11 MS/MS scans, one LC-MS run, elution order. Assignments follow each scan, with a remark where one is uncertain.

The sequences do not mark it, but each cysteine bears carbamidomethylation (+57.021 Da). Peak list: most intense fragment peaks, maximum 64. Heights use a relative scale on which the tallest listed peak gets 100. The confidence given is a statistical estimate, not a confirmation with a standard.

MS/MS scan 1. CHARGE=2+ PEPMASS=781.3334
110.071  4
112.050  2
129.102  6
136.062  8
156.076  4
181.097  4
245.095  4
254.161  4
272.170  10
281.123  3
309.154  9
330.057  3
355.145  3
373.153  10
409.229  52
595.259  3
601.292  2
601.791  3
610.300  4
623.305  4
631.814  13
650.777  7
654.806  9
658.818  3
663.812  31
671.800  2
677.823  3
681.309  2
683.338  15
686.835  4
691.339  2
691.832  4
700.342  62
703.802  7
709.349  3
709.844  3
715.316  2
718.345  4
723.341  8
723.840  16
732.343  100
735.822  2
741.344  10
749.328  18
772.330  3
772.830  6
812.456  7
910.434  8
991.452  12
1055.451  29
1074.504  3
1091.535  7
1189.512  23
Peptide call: M[+15.9949]PQPSSGRES[+79.9663]PRH
Confidence: 85%
Modified residues: oxidation on M1 and phosphorylation on S10
Fragment matches: 156.076 y1, 409.229 y3, 1189.512 y10, 595.259 y10++, 245.095 b2, 373.153 b3, 703.802 b12++, 1091.535 y10-H3PO4, 610.300 y11-H3PO4++, 650.777 y11-NH3++, 658.818 y12-H3PO4++, 181.097 b2-CH4SO, 309.154 b3-CH4SO, 355.145 b3-H2O, 1055.451 b10-H3PO4, 654.806 b12-H3PO4++, 732.343 prec-H3PO4++, 749.328 prec-CH4SO++, 772.330 prec-H2O++, 254.161 internal-PR, 110.071 imm(H)

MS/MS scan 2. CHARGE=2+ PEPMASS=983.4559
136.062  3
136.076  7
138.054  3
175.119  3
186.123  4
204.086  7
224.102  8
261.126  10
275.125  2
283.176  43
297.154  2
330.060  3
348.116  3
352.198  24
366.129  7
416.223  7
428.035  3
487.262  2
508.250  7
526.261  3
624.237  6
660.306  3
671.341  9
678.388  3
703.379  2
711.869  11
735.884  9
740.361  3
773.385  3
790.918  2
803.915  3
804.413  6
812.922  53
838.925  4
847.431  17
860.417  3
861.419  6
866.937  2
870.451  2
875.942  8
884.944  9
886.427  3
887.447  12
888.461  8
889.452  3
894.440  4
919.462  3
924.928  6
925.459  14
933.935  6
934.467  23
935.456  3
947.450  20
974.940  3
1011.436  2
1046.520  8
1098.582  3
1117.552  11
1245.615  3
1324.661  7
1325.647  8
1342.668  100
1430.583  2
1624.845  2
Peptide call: SSS[+79.9663]PGKPQAVSSLSSSHSR
Confidence: 95%
Modified residues: phosphorylation on S3
Fragment matches: 175.119 y1, 660.306 y6, 773.385 y7, 860.417 y8, 947.450 y9, 1046.520 y10, 1117.552 y11, 1245.615 y12, 1342.668 y13, 735.884 y14++, 1624.845 y16, 812.922 y16++, 624.237 b6, 1324.661 y13-H2O, 1325.647 y13-NH3, 803.915 y16-H2O++, 804.413 y16-NH3++, 847.431 y17-H3PO4++, 526.261 b6-H3PO4, 934.467 prec-H3PO4++, 974.940 prec-NH3++, 186.123 internal-GK, 283.176 internal-PGK, 297.154 internal-PQA

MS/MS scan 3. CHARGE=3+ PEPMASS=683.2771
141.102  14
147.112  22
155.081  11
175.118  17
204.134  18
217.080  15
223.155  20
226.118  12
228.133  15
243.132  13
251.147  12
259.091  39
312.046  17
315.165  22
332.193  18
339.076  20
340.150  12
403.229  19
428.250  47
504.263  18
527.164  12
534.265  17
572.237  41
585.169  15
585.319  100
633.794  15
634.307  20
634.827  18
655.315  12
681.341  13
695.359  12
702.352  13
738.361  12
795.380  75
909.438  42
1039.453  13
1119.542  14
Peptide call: DSGRSS[+79.9663]PGGQDEGGFMAQGK
Confidence: 70%
Alternatives: DSGRS[+79.9663]SPGGQDEGGFMAQGK (prob. 15%); DS[+79.9663]GRSSPGGQDEGGFMAQGK (prob. 10%)
These differ only in where the modification sits.
Protein match: Paxillin (PXN, A0A1D5RC46); Species: Macaca mulatta
Fragment matches under the best match: 147.112 y1, 204.134 y2, 332.193 y3, 403.229 y4, 534.265 y5, 681.341 y6, 738.361 y7, 795.380 y8, 1039.453 y10, 315.165 y3-NH3, 572.237 b6-H3PO4

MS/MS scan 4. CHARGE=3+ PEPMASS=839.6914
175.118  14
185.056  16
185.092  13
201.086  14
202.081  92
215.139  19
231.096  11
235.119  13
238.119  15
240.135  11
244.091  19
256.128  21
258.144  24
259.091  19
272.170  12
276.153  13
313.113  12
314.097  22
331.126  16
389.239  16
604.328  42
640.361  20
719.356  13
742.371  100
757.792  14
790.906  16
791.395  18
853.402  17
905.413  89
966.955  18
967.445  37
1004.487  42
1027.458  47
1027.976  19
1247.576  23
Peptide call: SNESS[+79.9663]PNHSLHNEVADDSQLEK
Confidence: 75%
Alternatives: SNES[+79.9663]SPNHSLHNEVADDSQLEK (prob. 10%)
These differ only in where the modification sits.
Protein match: Kinase D-interacting substrate of 220 kDa (KIDINS220, G7NB87); Species: Macaca mulatta
Fragment matches under the best match: 276.153 y2, 389.239 y3, 604.328 y5, 719.356 y6, 905.413 y8, 1004.487 y9, 1247.576 y11, 966.955 y17++, 202.081 b2, 331.126 b3, 258.144 y2-H2O, 185.056 b2-NH3, 313.113 b3-H2O, 314.097 b3-NH3, 244.091 internal-NE

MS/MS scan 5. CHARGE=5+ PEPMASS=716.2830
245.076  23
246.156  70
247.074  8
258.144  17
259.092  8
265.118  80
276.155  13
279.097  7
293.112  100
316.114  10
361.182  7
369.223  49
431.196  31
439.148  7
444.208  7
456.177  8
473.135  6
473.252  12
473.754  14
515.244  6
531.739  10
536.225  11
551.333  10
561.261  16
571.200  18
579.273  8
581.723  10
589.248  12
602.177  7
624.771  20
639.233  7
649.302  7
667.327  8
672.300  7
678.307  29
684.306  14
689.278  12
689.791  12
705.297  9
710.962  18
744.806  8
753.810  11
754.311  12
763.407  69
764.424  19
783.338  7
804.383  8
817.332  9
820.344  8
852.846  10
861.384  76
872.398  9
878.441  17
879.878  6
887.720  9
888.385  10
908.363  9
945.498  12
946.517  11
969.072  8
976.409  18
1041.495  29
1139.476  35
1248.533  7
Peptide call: AEEDMDEAIEKGEAEQS[+79.9663]EEEADEEDKAEDAR
Confidence: 90%
Modified residues: phosphorylation on S17; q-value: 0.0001
Fragment matches: 246.156 y2, 361.182 y3, 561.261 y5, 804.383 y7, 531.739 y9++, 589.248 y10++, 1248.533 y11, 624.771 y11++, 753.810 y13++, 744.806 y13-H2O++, 852.846 y15-H3PO4++, 754.311 y13++ 13C

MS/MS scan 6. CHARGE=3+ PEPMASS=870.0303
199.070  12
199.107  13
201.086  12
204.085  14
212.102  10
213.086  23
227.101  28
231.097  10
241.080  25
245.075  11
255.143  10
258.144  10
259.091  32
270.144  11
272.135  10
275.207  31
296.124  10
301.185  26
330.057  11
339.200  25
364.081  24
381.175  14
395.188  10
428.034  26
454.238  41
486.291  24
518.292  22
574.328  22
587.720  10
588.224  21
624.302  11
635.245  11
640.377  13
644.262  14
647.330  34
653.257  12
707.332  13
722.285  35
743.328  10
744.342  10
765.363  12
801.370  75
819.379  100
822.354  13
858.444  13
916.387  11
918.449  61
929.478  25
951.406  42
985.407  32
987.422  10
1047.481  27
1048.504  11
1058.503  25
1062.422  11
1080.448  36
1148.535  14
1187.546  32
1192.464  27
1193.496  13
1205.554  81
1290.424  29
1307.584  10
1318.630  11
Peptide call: RDS[+79.9663]LTS[+79.9663]PEDELGTEVGDEAGDKK
Confidence: 90%
Modified residues: phosphorylation on S3 and phosphorylation on S6; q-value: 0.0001; Protein match: Family with sequence similarity 171 member A2 (FAM171A2, A0A1D5QCN3); Species: Macaca mulatta
Fragment matches: 275.207 y2, 518.292 y5, 647.330 y6, 819.379 y8, 918.449 y9, 1047.481 y10, 1148.535 y11, 1205.554 y12, 1318.630 y13, 272.135 b2, 653.257 b5, 1290.424 b10, 744.342 y7-H2O, 801.370 y8-H2O, 1187.546 y12-H2O, 454.238 b4-H3PO4, 635.245 b5-H2O, 722.285 b6-H3PO4, 1192.464 b10-H3PO4, 199.107 internal-PE-CO, 201.086 internal-EA, 213.086 internal-TE-H2O, 227.101 internal-PE, 231.097 internal-TE, 245.075 internal-ED

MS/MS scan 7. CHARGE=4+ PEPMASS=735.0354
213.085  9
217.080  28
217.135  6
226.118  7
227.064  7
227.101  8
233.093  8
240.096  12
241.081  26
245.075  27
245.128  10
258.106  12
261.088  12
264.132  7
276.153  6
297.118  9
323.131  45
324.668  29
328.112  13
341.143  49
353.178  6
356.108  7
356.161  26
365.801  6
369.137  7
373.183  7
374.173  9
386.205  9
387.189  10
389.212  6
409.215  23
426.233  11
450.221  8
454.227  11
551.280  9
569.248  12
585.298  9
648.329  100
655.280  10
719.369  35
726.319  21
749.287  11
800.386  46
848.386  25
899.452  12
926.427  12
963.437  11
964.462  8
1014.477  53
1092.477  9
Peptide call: EMLMEDVGS[+79.9663]EEEQEEEDEAPFQEK
Confidence: 90%
Modified residues: phosphorylation on S9; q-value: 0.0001
Fragment matches: 276.153 y2, 551.280 y4, 648.329 y5, 324.668 y5++, 719.369 y6, 963.437 y8, 1092.477 y9, 261.088 b2, 374.173 b3, 749.287 b6, 386.205 y3-H2O, 387.189 y3-NH3, 356.161 b3-H2O, 233.093 a2, 373.183 internal-PFQ

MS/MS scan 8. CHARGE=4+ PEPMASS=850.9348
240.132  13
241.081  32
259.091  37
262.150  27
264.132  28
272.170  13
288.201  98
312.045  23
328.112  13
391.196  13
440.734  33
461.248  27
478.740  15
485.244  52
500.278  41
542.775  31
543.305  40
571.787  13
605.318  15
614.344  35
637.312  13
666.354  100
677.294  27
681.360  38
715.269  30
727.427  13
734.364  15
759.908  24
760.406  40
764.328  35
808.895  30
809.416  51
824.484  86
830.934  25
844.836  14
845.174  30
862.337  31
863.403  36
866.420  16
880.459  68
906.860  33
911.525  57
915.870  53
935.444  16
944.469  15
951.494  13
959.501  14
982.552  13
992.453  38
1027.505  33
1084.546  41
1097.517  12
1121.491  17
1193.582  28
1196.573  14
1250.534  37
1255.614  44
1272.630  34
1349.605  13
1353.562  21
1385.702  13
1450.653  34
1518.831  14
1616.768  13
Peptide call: ERAQPVQAFGSTLQEAAPSQLEGKLPS[+79.9663]PDIR
Confidence: 90%
Modified residues: phosphorylation on S27; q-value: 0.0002
Fragment matches: 288.201 y2, 500.278 y4, 764.328 y6, 1616.768 y14, 808.895 y14++, 944.469 y17++, 485.244 b4, 681.360 b6, 809.416 b7, 880.459 b8, 440.734 b8++, 1027.505 b9, 1084.546 b10, 542.775 b10++, 1272.630 b12, 1385.702 b13, 666.354 y6-H3PO4, 1518.831 y14-H3PO4, 759.908 y14-H3PO4++, 830.934 y16-H3PO4++, 935.444 y17-H2O++, 959.501 y18-H3PO4++, 1255.614 b12-NH3, 240.132 internal-AAP, 760.406 y14-H3PO4++ 13C

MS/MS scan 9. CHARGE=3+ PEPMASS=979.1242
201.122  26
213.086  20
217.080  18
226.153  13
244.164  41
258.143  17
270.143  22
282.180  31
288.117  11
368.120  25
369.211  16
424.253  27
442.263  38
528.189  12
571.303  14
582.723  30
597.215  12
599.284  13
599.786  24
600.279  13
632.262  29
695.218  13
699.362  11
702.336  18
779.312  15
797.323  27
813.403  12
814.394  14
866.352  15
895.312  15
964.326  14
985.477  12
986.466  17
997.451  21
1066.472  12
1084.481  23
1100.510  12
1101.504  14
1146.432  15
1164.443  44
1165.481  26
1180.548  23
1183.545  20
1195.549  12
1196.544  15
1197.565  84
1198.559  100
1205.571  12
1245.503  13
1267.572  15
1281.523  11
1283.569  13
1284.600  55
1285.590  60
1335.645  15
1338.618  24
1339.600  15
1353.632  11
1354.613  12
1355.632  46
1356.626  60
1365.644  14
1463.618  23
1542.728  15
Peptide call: SLS[+79.9663]PDDAESLSVLSVASPDTANQEPTPK
Confidence: 95%
Modified residues: phosphorylation on S3; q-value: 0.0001
Fragment matches: 244.164 y2, 442.263 y4, 571.303 y5, 699.362 y6, 813.403 y7, 985.477 y9, 1100.510 y10, 1197.565 y11, 599.284 y11++, 1284.600 y12, 1355.632 y13, 201.122 b2, 368.120 b3, 695.218 b6, 1281.523 b12, 226.153 y2-H2O, 424.253 y4-H2O, 1180.548 y11-NH3, 1267.572 y12-NH3, 1338.618 y13-NH3, 270.143 b3-H3PO4, 797.323 b8-H3PO4, 964.326 b9-H2O, 1084.481 b11-H3PO4, 1164.443 b11-H2O, 1183.545 b12-H3PO4, 1463.618 b14-H2O, 213.086 internal-PD, 217.080 internal-ES, 258.143 internal-SVA, 288.117 internal-AES, 528.189 internal-PDDAE, 1198.559 y11 13C, 1356.626 y13 13C

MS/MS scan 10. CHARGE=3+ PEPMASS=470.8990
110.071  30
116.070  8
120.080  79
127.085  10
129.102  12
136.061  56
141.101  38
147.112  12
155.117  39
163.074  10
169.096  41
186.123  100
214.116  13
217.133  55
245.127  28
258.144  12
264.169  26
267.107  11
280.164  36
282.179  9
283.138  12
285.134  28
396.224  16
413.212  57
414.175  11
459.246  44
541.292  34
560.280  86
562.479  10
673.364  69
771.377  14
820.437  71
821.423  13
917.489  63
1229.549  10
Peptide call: NVS[+79.9663]LPFIFHEK
Confidence: 99%
Modified residues: phosphorylation on S3; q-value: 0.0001
Fragment matches: 147.112 y1, 413.212 y3, 560.280 y4, 673.364 y5, 820.437 y6, 917.489 y7, 459.246 y7++, 214.116 b2, 129.102 y1-H2O, 258.144 y2-H2O, 283.138 b3-H3PO4, 396.224 b4-H3PO4, 186.123 a2, 217.133 internal-PF-CO, 245.127 internal-PF, 267.107 internal-HE, 285.134 internal-FH, 414.175 internal-FHE, 771.377 internal-PFIFHE, 110.071 imm(H), 120.080 imm(F)

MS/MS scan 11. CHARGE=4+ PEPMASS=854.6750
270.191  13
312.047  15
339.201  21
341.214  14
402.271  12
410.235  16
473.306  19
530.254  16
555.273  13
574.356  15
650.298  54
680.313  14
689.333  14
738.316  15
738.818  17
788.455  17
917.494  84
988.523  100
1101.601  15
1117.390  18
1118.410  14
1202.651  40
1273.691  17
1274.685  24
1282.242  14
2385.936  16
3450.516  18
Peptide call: RLS[+79.9663]NVSSS[+79.9663]GSINLLESPQLATLAEDVTAALAK
Confidence: 25%
Alternatives: RLS[+79.9663]NVSS[+79.9663]SGSINLLESPQLATLAEDVTAALAK (prob. 20%); RLS[+79.9663]NVS[+79.9663]SSGSINLLESPQLATLAEDVTAALAK (prob. 20%); RLS[+79.9663]NVSSSGS[+79.9663]INLLESPQLATLAEDVTAALAK (prob. 15%)
These differ only in where the modification sits.
Fragment matches under the best match: 402.271 y4, 473.306 y5, 574.356 y6, 788.455 y8, 917.494 y9, 988.523 y10, 1101.601 y11, 1202.651 y12, 1273.691 y13, 270.191 b2, 650.298 b5, 738.316 b13++, 1117.390 b10-H2O, 1118.410 b10-NH3, 689.333 b13-H3PO4++, 339.201 internal-PQL, 341.214 internal-INL, 410.235 internal-PQLA, 738.818 b13++ 13C, 1274.685 y13 13C

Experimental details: The study's record names Macaca mulatta and Rattus norvegicus. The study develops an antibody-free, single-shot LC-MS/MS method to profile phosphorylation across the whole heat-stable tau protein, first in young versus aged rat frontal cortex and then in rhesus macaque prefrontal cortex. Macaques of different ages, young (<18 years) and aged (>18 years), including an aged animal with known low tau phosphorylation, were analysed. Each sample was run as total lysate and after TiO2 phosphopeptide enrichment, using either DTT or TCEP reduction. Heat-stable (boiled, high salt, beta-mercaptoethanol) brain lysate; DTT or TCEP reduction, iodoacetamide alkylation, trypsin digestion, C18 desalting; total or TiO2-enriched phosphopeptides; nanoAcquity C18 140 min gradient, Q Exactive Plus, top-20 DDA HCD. Sample details: material: dorsolateral prefrontal cortex; time: 7 years of age; age group: young; extract: heat-stable fraction, TiO2 phosphopeptide enrichment. Peptides were produced with trypsin as the protease.